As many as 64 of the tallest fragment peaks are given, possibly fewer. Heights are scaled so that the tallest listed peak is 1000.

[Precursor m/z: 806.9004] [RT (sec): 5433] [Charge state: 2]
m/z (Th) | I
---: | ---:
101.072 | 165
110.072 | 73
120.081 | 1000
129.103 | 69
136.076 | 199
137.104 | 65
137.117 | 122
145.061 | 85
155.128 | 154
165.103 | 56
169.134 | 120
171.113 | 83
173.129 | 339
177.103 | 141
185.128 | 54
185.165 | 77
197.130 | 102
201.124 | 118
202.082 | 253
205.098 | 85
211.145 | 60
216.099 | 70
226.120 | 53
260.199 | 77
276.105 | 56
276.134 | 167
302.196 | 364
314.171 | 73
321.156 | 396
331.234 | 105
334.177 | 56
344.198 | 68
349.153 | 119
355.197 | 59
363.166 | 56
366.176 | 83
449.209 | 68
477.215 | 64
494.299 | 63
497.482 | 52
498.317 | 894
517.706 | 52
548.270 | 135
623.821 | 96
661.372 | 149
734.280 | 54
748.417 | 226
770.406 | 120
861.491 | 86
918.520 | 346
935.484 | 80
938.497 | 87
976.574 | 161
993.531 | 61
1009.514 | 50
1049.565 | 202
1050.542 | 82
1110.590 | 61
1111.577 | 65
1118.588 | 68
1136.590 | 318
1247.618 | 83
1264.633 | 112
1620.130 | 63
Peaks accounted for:
155.128,y1
302.196,y2
498.317,y4
661.372,y5
748.417,y6
861.491,y7
918.520,y8
1049.565,y9
1136.590,y10
1264.633,y11
145.061,b2
202.082,b3
349.153,b4
477.215,b5
137.117,y1-H2O
1118.588,y10-H2O
1247.618,y11-NH3
623.821,y11-H2O++
734.280,b8-H2O
321.156,a4
169.134,PV-CO internal
171.113,GL internal
173.129,LS-CO internal
177.103,GF-CO internal
197.130,PV internal
201.124,LS internal
205.098,GF internal
216.099,QS internal
276.134,FQ internal
344.198,PVF internal
363.166,FQS internal
101.072,Imm-Q
120.081,Imm-F
136.076,Imm-Y
Suggested sequence: SGGFQSMGLSYPVFK(+8) (almost certain, 99%)
PTMs: a heavy SILAC label on K15
Calculated mass: 1611.7847 Da
Precursor mass error: +1.0 ppm
Observed mass: 1611.786 Da
Stretches of unproven order: S1-G2, P12-V13

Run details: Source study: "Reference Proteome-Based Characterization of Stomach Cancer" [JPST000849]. The sample was taken from Homo sapiens. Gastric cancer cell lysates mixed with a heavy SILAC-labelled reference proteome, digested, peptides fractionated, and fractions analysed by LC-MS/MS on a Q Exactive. The peptides result from digestion with trypsin. Fragmentation by HCD; spectra measured on Q Exactive.